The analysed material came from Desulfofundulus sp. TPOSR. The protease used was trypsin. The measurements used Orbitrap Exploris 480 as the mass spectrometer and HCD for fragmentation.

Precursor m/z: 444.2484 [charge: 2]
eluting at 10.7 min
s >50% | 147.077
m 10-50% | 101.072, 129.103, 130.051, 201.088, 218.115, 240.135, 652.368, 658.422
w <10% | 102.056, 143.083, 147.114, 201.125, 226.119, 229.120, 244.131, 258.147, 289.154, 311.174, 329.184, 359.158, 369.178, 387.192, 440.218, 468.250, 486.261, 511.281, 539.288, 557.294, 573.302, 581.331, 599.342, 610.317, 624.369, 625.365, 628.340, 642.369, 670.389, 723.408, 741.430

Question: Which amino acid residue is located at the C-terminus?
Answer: Residue: glutamine (Q).

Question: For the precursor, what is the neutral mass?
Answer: M = (m/z − 1.00728) × 2 = 886.482 Da.

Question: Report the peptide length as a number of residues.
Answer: 8 amino acid residues.

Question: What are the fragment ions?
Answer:
m/z 147.077: y1 +Q
m/z 218.115: y2 +A
m/z 289.154: y3 +A
m/z 258.147: b2 +EK
m/z 387.192: b3 +E
m/z 486.261: b4 +V
m/z 599.342: b5 +L
m/z 670.389: b6 +A
m/z 741.430: b7 +A
m/z 130.051: y1-17
m/z 201.088: y2-17
m/z 240.135: b2-18
m/z 369.178: b3-18
m/z 468.250: b4-18
m/z 581.331: b5-18
m/z 652.368: b6-18
m/z 723.408: b7-18
m/z 102.056: a1
m/z 143.083: internal-AA
m/z 201.125: internal-EV-28
m/z 229.120: internal-EV
m/z 101.072: imm Q

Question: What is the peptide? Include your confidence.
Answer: {"EKEVLAAQ": "98%"}

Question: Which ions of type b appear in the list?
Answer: b2, b3, b4, b5, b6 and b7.